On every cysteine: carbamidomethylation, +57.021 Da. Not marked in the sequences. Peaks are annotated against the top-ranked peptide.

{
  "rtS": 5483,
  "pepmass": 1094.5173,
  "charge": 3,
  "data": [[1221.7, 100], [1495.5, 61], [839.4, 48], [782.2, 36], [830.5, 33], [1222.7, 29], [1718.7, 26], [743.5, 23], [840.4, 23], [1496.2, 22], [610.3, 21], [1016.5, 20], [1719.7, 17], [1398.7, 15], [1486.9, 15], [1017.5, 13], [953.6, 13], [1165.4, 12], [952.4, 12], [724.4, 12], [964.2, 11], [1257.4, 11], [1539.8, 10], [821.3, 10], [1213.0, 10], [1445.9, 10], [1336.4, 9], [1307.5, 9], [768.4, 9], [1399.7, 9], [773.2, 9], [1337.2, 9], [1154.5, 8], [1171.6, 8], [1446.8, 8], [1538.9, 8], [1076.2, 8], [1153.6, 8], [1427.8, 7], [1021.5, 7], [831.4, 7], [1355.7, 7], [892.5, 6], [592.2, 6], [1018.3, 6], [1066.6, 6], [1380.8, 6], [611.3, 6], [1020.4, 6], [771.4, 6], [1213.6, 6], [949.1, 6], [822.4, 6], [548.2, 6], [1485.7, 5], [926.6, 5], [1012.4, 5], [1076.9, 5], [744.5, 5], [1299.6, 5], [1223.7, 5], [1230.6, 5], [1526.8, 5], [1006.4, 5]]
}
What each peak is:
840.4 y7
953.6 y8 +I
1154.5 y10 +SN
1257.4 y24^2+
1526.8 y30^2+
610.3 b6
768.4 b8 +SA
839.4 b9 +A
782.2 b16^2+
949.1 b19^2+ +SCS
1021.5 b21^2+ +GS
1165.4 b24^2+ +SSN
1221.7 b25^2+ +I
1307.5 b27^2+ +GN(deam)
1495.5 b30^2+ +NYV
821.3 b9-H2O
1355.7 b28-H2O^2+
1486.9 b30-H2O^2+
611.3 b6 isotope
First choice: TQPPSVSAAPGQKVTISCSGSSSNIGN(deam)NYVSW
Confidence: 45%
Could also be: TQPPSVSAAPGQKVTISCSGSSSNIGNN(deam)YVSW [30%]; anything else [25%]
The peaks do not settle the modification site.

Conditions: The origin of the sample is Homo sapiens. Experimental condition: method: Orbitrap Fusion Lumos, chymotrypsin digest, CID. The peptides result from digestion with chymotrypsin. These are CID spectra. Expect fragment mass errors of up to 0.5 m/z.